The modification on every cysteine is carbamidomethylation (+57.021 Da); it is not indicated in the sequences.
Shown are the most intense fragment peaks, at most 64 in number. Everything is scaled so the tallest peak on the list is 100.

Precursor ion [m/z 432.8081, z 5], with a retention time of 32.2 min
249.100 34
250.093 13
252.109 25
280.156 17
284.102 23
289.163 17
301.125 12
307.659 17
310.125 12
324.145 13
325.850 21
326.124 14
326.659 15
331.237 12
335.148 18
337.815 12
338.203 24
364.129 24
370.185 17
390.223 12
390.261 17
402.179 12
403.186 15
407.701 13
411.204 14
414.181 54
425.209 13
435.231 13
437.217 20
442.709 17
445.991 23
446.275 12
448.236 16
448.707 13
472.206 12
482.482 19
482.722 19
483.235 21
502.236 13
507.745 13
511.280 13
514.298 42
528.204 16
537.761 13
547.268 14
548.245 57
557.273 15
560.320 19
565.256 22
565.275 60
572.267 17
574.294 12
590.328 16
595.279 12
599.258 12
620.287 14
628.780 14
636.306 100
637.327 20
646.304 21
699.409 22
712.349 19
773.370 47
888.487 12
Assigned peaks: 437.217 y3+, 565.275 y4+, 636.306 y5+, 773.370 y6+, 414.181 b3+, 572.267 b9++, 547.268 y4-H2O+, 548.245 y4-NH3+, 628.780 b10-H2O++, 402.179 internal TYH
Interpretation: FEHNITYHTMLHAQFDR, fairly confident, 90%
PTMs: none
Precursor error: +1.6 ppm
Matched intensity: 30%
Backbone bonds with an ion: 6 of 16
Taxon: Caulobacter vibrioides
Neutral mass: 2159.004 Da

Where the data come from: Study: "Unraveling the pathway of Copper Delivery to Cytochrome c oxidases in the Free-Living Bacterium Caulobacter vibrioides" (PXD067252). The material is from Caulobacter vibrioides NA1000. The sample: strain: NA1000; material: whole cells. Protein cleavage by trypsin. Mass spectrometer used: timsTOF Pro.